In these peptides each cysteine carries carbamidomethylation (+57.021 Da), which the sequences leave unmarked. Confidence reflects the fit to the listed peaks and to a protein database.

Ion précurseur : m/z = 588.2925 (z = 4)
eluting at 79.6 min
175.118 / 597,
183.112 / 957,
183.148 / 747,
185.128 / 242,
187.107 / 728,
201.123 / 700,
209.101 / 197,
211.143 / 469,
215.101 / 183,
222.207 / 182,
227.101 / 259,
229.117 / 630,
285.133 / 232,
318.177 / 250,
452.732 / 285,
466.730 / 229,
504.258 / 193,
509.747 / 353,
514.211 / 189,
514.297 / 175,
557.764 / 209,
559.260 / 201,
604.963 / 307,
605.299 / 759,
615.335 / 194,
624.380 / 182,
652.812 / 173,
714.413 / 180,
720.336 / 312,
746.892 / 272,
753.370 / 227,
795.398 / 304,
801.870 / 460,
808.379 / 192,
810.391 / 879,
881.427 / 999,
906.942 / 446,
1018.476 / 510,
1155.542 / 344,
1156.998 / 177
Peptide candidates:
1. [Gln->pyro-Glu]-QVLDVPLYHFHHAGGGFSVMR [very likely, 90%]
Mods: cyclisation to pyroglutamate on the N-terminus
Calculated mass: 2349.1477 Da
Mass error: -2.9 ppm
Share of listed intensity explained: 68%
Backbone bonds with an ion: 9 of 20
Protein's organism: Nitrospira moscoviensis
Peak identities: 175.118 is y1, 183.112 is a2, 183.148 is int PL-CO, 187.107 is int SV, 201.123 is int LD-CO, 209.101 is int HA, 211.143 is int PL, 215.101 is int DV, 229.117 is int LD, 285.133 is int HF, 509.747 is y10++, 604.963 is y16+++, 720.336 is y13++, 753.370 is y7, 801.870 is y14++, 810.391 is y8, 881.427 is y9, 906.942 is y16++, 1018.476 is y10, 1155.542 is y11

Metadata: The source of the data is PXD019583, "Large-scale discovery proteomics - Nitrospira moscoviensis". Sampled organism(s): Nitrospira moscoviensis. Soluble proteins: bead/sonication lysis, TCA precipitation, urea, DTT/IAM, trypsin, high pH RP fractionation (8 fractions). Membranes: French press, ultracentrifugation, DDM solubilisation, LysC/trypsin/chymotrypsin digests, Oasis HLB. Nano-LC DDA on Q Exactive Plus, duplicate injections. Recorded for this sample: run type: fraction series; strain: M-1; genome: NZ_CP011801.1; material: cells; medium: NOB mineral salts medium with nitrite; setting: membrane bioreactor, steady state; extract: soluble protein fraction, high pH reversed-phase fractionated; fraction: high pH fraction 8. Proteins were digested with trypsin.